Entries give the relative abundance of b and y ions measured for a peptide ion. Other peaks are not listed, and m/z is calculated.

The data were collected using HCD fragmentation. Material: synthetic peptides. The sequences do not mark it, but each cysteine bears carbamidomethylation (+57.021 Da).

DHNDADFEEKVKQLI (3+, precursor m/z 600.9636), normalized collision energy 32
132.102 (25) (y1)
245.186 (31) (y2)
253.093 (100) (b2)
334.617 (3) (b6^2)
364.755 (5) (y6^2)
367.136 (13) (b3)
373.245 (5) (y3)
408.151 (2) (b7^2)
429.276 (7) (y7^2)
472.673 (2) (b8^2)
482.163 (17) (b4)
493.798 (3) (y8^2)
501.340 (15) (y4)
553.200 (21) (b5)
567.332 (19) (y9^2)
600.408 (13) (y5)
624.845 (2) (y10^2)
650.776 (15) (b11^2)
660.364 (5) (y11^2)
668.227 (73) (b6)
714.823 (15) (b12^2)
717.877 (5) (y12^2)
728.503 (11) (y6)
774.899 (16) (y13^2)
778.852 (22) (b13^2)
815.295 (23) (b7)
835.394 (9) (b14^2)
857.545 (11) (y7)
944.338 (16) (b8)
986.588 (4) (y8)
1073.381 (10) (b9)
1133.656 (2) (y9)
1201.476 (2) (b10)
1300.544 (1) (b11)

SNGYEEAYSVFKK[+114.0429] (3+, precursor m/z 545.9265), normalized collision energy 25
202.082 (35) (b2)
259.104 (16) (b3)
261.156 (16) (y1)
268.663 (5) (y3^2)
318.197 (5) (y4^2)
361.713 (10) (y5^2)
389.251 (17) (y2)
422.167 (7) (b4)
443.245 (15) (y6^2)
478.764 (3) (y7^2)
536.319 (88) (y3)
543.285 (7) (y8^2)
551.210 (4) (b5)
607.806 (16) (y9^2)
635.388 (44) (y4)
680.252 (9) (b6)
689.338 (17) (y10^2)
717.849 (32) (y11^2)
722.420 (100) (y5)
751.289 (25) (b7)
774.870 (3) (y12^2)
885.483 (34) (y6)
914.353 (4) (b8)
956.520 (13) (y7)
1001.385 (5) (b9)
1085.563 (5) (y8)

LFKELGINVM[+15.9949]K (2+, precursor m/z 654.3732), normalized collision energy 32
147.113 (100) (y1)
261.160 (20) (b2)
294.148 (23) (y2)
393.217 (8) (y3)
507.260 (19) (y4)
518.297 (31) (b4)
524.297 (43) (y9^2)
597.831 (20) (y10^2)
631.381 (8) (b5)
677.365 (38) (y6)
790.449 (43) (y7)
919.492 (39) (y8)
1047.587 (34) (y9)

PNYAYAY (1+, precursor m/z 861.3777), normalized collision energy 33
182.081 (3) (y1)
212.103 (100) (b2)
253.118 (5) (y2)
375.166 (98) (b3)
416.182 (2) (y3)
446.203 (55) (b4)
609.267 (12) (b5)
680.304 (4) (b6)

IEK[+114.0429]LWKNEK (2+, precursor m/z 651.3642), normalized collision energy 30
147.113 (100) (y1)
243.134 (39) (b2)
276.155 (28) (y2)
390.198 (26) (y3)
485.272 (43) (b3)
518.293 (56) (y4)
530.301 (74) (y7^2)
594.822 (61) (y8^2)
598.356 (29) (b4)
704.373 (59) (y5)
817.457 (62) (y6)
1059.595 (48) (y7)

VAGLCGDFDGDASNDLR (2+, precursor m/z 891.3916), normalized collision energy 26
171.113 (15) (b2)
175.119 (9) (y1)
228.134 (49) (b3)
288.203 (40) (y2)
341.218 (23) (b4)
403.230 (8) (y3)
501.249 (15) (b5)
517.273 (9) (y4)
558.270 (4) (b6)
604.305 (25) (y5)
673.297 (17) (b7)
675.342 (34) (y6)
721.286 (62) (y13^2)
777.828 (19) (y14^2)
790.369 (9) (y7)
806.339 (42) (y15^2)
820.366 (6) (b8)
841.857 (30) (y16^2)
847.390 (57) (y8)
935.393 (13) (b9)
962.417 (53) (y9)
1107.441 (6) (b11)
1109.486 (51) (y10)
1178.478 (4) (b12)
1224.513 (23) (y11)
1281.534 (100) (y12)
1441.565 (89) (y13)
1494.580 (4) (b15)
1554.649 (2) (y14)
1611.670 (9) (y15)

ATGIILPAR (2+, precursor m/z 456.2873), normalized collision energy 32
173.092 (17) (b2)
175.119 (11) (y1)
230.114 (5) (b3)
285.192 (1) (y5^2)
343.209 (43) (y3)
456.293 (63) (y4)
569.377 (100) (y5)
682.461 (7) (y6)
739.482 (51) (y7)
840.530 (1) (y8)

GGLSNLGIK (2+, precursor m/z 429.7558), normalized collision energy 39
115.050 (16) (b2)
147.113 (44) (y1)
228.134 (25) (b3)
260.197 (19) (y2)
315.166 (20) (b4)
317.218 (54) (y3)
430.302 (33) (y4)
544.345 (19) (y5)
631.377 (100) (y6)
744.461 (5) (y7)

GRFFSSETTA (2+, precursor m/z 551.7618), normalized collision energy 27
191.103 (84) (y2)
214.130 (3) (b2)
292.150 (13) (y3)
361.198 (2) (b3)
406.190 (7) (b7^2)
421.193 (1) (y4)
456.714 (17) (b8^2)
507.238 (6) (b9^2)
508.267 (14) (b4)
595.299 (16) (b5)
682.331 (18) (b6)
811.373 (94) (b7)
912.421 (100) (b8)
1013.469 (8) (b9)

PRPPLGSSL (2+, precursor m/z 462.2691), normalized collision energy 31
132.102 (68) (y1)
219.134 (80) (y2)
254.161 (100) (b2)
281.179 (6) (b5^2)
309.690 (13) (b6^2)
351.214 (9) (b3)
353.206 (10) (b7^2)
396.722 (10) (b8^2)
561.351 (34) (b5)
573.324 (7) (y6)
618.372 (63) (b6)
670.377 (61) (y7)
705.404 (61) (b7)
792.436 (33) (b8)
826.478 (16) (y8)

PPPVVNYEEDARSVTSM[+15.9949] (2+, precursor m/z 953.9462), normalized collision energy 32
166.053 (5) (y1)
195.113 (18) (b2)
253.085 (7) (y2)
292.166 (1) (b3)
354.133 (4) (y3)
391.234 (13) (b4)
490.302 (13) (b5)
604.345 (3) (b6)
684.333 (2) (b12^2)
696.334 (2) (y6)
767.372 (22) (y7)
777.383 (2) (b14^2)
827.907 (2) (b15^2)
856.893 (10) (y15^2)
871.423 (2) (b16^2)
882.399 (4) (y8)
905.420 (100) (y16^2)
1011.441 (7) (y9)
1140.521 (16) (b10)
1303.547 (9) (y11)
1417.590 (14) (y12)
1516.658 (10) (y13)
1615.727 (3) (y14)
1712.780 (14) (y15)